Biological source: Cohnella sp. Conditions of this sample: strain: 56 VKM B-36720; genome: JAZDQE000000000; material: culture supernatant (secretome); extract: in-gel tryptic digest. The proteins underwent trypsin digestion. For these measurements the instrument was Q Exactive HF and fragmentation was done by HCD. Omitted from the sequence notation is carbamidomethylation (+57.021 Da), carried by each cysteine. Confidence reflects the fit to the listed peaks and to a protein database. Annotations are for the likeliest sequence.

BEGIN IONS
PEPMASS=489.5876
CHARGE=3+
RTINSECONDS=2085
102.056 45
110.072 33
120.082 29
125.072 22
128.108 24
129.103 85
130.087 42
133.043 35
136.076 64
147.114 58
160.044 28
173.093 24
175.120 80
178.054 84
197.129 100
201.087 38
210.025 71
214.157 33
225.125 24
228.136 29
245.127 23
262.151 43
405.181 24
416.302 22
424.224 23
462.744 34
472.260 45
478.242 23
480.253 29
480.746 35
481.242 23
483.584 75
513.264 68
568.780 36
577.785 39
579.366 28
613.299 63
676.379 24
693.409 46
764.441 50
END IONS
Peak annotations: 147.114 = y1 | 416.302 = y3 | 579.366 = y4 | 693.409 = y5 | 764.441 = y6 | 462.744 = y7++ | 513.264 = y8++ | 577.785 = y9++ | 613.299 = y10++ | 129.103 = y1-H2O | 130.087 = y1-NH3 | 676.379 = y5-NH3 | 568.780 = y9-H2O++ | 225.125 = b2-NH3 | 424.224 = b4-H2O | 214.157 = a2 | 483.584 = parent-H2O+++ | 173.093 = internal-AE-CO | 201.087 = internal-AE | 102.056 = imm. E | 133.043 = imm. C(cam) | 136.076 = imm. Y
Putative IDs:
1) QLAETCANYLRK - 99%
PTMs: only the fixed ones | Monoisotopic mass: 1465.7347 Da | Precursor error: +4.2 ppm | Intensity explained: 56% | Bonds covered: 9 of 11 | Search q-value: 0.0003 | Order taken from the database: Q1-L2, L10-R11